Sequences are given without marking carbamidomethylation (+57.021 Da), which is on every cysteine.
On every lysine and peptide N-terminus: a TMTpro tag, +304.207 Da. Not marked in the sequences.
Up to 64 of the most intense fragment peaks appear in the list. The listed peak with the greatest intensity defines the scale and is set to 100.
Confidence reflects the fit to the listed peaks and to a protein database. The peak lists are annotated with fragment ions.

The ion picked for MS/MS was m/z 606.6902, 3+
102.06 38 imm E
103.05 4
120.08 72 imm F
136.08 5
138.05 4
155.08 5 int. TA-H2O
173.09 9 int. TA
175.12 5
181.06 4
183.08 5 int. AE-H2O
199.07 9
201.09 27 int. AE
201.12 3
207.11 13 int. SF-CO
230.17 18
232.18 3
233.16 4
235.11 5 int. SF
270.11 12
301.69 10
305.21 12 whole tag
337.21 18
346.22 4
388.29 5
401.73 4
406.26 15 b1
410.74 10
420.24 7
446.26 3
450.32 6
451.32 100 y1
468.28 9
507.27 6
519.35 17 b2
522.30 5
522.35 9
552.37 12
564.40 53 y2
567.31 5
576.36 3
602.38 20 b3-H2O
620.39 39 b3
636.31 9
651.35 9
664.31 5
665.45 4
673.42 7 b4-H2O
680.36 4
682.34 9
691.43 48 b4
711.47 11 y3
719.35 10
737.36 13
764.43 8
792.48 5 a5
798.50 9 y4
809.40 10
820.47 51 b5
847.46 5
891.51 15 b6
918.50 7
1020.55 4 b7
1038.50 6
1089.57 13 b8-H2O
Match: TLTAEAESFLK
Conf.: almost certain, 99%
Runners-up: none
Modifications: only the fixed ones
Elemental formula: C70[13C]14H138N14[15N]4O25
Monoisotopic mass: 1817.0432 Da
Precursor error: +3.1 ppm
Bond coverage: 10 of 10
From protein: ATP synthase subunit alpha, chloroplastic (atpA, P56757)
Position in protein: 481-491
Precursor neutral mass: 1817.049 Da
Probable second peptide in the scan: SDETVAM(+15.99)IEAYLR (3+), giving y1 (175.12) | b2 (507.27) | y4 (522.30) | b3 (636.31) | y5 (651.35) | b4 (737.36) | y6 (764.43)

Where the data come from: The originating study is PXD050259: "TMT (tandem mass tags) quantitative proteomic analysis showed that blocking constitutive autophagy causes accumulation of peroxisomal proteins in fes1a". The origin of the sample is Arabidopsis thaliana. Sample details: material: seedlings; medium: MS solid medium. enzyme=trypsin. Instrument: Q Exactive HF; fragmentation: HCD.